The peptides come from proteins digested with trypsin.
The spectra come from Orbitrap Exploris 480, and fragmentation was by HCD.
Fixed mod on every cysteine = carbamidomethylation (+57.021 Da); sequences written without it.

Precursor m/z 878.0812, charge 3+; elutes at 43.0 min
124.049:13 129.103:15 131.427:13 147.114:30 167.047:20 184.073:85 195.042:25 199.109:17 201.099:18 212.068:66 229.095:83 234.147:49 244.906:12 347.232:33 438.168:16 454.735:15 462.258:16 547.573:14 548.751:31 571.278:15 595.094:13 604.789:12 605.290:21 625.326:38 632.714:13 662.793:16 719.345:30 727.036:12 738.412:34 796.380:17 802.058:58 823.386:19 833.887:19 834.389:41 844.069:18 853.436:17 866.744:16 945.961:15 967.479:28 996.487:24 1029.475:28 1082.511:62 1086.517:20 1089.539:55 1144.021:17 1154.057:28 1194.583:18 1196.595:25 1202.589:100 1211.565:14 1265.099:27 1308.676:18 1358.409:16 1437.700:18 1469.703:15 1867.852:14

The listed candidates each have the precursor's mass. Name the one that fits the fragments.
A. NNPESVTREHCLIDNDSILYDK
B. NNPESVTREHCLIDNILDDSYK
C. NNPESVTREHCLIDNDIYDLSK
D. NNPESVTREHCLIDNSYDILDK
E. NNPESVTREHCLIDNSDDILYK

Answer: C

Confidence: 99%
Annotated peaks: {"129.103": "y1-H2O", "147.114": "y1", "201.099": "a2", "212.068": "b2-NH3", "229.095": "b2", "234.147": "y2", "347.232": "y3", "438.168": "b4-NH3", "462.258": "y4", "625.326": "y5", "662.793": "b11^2", "719.345": "b12^2", "738.412": "y6", "802.058": "y20^3", "853.436": "y7", "945.961": "y15^2", "967.479": "y8", "996.487": "y16^2", "1082.511": "y9", "1089.539": "y18^2", "1154.057": "y19^2", "1202.589": "y20^2", "1308.676": "y11"}